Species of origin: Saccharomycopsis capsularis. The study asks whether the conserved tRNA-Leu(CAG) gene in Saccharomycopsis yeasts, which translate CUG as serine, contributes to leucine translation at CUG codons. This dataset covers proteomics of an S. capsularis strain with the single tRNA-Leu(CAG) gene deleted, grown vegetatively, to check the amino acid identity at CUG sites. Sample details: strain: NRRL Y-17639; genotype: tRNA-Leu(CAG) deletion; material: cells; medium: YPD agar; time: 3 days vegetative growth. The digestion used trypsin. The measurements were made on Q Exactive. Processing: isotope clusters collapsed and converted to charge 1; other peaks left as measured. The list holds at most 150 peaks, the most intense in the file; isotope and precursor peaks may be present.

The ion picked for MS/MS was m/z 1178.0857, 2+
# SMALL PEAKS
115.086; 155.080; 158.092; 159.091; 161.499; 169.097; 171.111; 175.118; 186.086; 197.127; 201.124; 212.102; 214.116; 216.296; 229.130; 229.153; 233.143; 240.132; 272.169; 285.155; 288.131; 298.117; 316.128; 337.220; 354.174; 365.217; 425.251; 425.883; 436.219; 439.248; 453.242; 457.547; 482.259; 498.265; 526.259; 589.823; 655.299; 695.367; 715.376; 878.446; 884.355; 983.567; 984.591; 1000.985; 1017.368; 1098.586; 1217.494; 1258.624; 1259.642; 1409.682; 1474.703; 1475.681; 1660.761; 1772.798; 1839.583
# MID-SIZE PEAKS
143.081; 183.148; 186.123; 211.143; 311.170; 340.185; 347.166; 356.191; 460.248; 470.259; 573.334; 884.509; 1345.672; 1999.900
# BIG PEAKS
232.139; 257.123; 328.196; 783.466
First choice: AANVPIEWESC(cam)DVTPLLIN(deam)GR [99%]
Modifications: carbamidomethylation on C11 and deamidation on N19; Molecular formula: C103H163N27O34S; Monoisotopic mass: 2354.1576 Da; Precursor mass error: -0.3 ppm; Cleavages seen: 14 of 20; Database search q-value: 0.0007; Protein match: Isocitrate dehydrogenase [NAD] subunit 2, mitochondrial (DASC09_009100, A0AAV5QGK1); Stretches of unproven order: I6-E7, S10-V13, P15-L16
What each peak is: 115.086 a2, 143.081 b2, 158.092 y1-NH3, 159.091 imm(W), 175.118 y1, 183.148 int. PI-CO, 186.086 int. AN, 186.123 int. NV-CO, 197.127 int. VP, 201.124 int. VT, 211.143 int. PI, 214.116 int. NV, 229.130 a3, 232.139 y2, 233.143 y2 13C, 257.123 b3, 285.155 int. ANV, 288.131 int. EW-CO, 298.117 int. EW-H2O, 311.170 int. NVP, 316.128 int. EW, 328.196 a4, 340.185 int. PIE, 347.166 y3, 356.191 b4, 425.251 a5, 436.219 b5-NH3, 453.242 b5, 460.248 y4, 526.259 int. PIEW, 573.334 y5, 695.367 b7, 783.466 y7, 884.509 y8, 1345.672 y12, 1474.703 y13, 1772.798 y15-NH3